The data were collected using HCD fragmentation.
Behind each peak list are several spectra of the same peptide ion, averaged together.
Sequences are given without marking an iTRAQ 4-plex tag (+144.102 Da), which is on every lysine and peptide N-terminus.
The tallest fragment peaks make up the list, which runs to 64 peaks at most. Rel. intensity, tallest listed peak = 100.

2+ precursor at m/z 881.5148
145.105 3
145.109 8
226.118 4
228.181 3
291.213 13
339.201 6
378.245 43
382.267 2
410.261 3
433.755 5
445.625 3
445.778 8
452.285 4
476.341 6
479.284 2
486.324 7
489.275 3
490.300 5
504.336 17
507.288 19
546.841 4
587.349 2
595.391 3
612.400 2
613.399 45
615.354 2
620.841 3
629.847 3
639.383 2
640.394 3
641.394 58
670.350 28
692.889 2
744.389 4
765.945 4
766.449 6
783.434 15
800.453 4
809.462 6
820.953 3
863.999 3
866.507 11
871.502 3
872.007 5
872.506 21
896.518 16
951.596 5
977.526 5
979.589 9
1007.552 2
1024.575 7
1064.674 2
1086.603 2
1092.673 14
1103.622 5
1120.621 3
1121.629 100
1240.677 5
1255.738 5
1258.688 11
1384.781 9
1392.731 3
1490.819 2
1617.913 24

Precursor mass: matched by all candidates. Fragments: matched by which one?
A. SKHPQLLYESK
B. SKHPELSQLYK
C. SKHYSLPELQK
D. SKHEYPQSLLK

Final answer: A, SKHPQLLYESK. Matched b and y ions per candidate: 22 for A, 8 for B, 8 for C and 7 for D.

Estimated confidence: very high, 99%
Labelled peaks: 291.213 = y1 +K, 378.245 = y2 +S, 507.288 = y3 +E, 670.350 = y4 +Y, 783.434 = y5 +L, 896.518 = y6 +L, 1024.575 = y7 +Q, 1121.629 = y8 +P, 1258.688 = y9 +H, 629.847 = y9^2, 765.945 = y10^2 +K, 504.336 = b2 +SK, 641.394 = b3 +H, 866.507 = b5 +PQ, 433.755 = b5^2, 979.589 = b6 +L, 490.300 = b6^2, 1092.673 = b7 +L, 546.841 = b7^2, 1255.738 = b8 +Y, 1384.781 = b9 +E, 692.889 = b9^2, 489.275 = y3-H2O, 1007.552 = y7-NH3, 1103.622 = y8-H2O, 1240.677 = y9-H2O, 620.841 = y9-H2O^2, 486.324 = b2-H2O, 476.341 = a2, 613.399 = a3, 951.596 = a6, 1064.674 = a7, 872.506 = prec-H2O^2, 226.118 = int PQ, 339.201 = int PQL, 382.267 = int KH-CO, 410.261 = int KH, 452.285 = int PQLL, 615.354 = int PQLLY, 744.389 = int PQLLYE, 145.109 = intact tag, 766.449 = y10^2 M+1